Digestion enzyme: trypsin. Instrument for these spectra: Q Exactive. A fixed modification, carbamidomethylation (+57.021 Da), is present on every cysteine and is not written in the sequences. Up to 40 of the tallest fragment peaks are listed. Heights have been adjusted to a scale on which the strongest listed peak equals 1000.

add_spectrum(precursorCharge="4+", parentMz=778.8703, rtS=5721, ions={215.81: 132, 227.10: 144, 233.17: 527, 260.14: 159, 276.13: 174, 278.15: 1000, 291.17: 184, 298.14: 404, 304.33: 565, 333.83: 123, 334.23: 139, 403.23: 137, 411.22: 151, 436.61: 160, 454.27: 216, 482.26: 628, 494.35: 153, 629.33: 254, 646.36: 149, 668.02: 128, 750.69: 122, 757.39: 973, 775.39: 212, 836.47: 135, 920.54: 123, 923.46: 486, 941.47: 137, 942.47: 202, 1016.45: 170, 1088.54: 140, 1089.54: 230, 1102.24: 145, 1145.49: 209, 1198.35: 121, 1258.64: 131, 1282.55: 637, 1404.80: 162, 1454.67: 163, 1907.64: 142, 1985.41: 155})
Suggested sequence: APEALFQPSFLGMEAAGIHETCYNSIMK (prob. 0.85)
Formula: C138H210N34O42S3; Mass error: +0.5 ppm; Residues the ladder does not order: A1-E3, A4-L5, P8-S9, L11-G12, M13-I18, T21-I26, M27-K28
Fragment annotation: y2+ at 278.15 | b7+ at 757.39 | y10+ at 1282.55 | b5+ at 482.26 | b9-H2O+ at 923.46 | b3+ at 298.14 | b6+ at 629.33 | a5+ at 454.27 | y9+ at 1145.49 | int FQ at 276.13 | y8+ at 1016.45 | y2-H2O+ at 260.14 | int PEAL at 411.22 | int PE at 227.10 | b10+ at 1088.54 | b9+ at 941.47 | b12+ at 1258.64